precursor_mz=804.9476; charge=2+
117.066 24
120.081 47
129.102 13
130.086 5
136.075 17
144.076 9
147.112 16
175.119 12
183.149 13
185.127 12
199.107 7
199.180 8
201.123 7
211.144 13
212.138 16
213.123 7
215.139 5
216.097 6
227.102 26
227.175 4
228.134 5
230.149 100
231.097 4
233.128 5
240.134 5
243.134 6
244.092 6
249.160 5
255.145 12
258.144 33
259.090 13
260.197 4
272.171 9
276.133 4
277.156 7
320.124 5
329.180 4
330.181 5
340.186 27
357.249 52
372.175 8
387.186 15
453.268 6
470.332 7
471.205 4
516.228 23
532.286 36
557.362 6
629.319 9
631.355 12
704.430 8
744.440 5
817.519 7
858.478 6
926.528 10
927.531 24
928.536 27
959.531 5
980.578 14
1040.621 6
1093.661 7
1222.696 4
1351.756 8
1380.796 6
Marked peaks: {"y1 +K": 147.112, "y2 +I": 260.197, "y3 +P": 357.249, "y4 +L": 470.332, "y5 +S": 557.362, "y6 +F": 704.430, "y7 +L": 817.519, "y8 +Y": 980.578, "y9 +I": 1093.661, "y10 +E": 1222.696, "y11 +E": 1351.756, "b2 +(cam)-SL": 258.144, "b3 +E": 387.186, "b4 +E": 516.228, "y1-18": 129.102, "y1-17": 130.086, "b2-18": 240.134, "a1": 117.066, "a2": 230.149, "internal LP-28": 183.149, "internal SL": 201.123, "internal LP": 211.144, "internal LE-28": 215.139, "internal EE-28": 231.097, "internal LE": 243.134, "internal IY-28": 249.160, "internal EE": 259.090, "internal IY": 277.156, "internal LEE": 372.175, "imm. F": 120.081, "imm. Y": 136.075}
Plausible peptides:
1. (cam)-SLEEIYLFSLPIK 0.70
Precursor neutral mass: 1607.881 Da

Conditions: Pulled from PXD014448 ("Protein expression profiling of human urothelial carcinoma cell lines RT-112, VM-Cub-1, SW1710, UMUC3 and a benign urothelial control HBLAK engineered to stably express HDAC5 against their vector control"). Taxon: Homo sapiens. Conditions of this sample: strain: UM-UC-3; material: cultured cells; genotype: empty vector control; health: urothelial carcinoma; medium: DMEM GlutaMAX with 10% fetal calf serum. The proteins had been digested by trypsin. These are HCD spectra acquired on Q Exactive.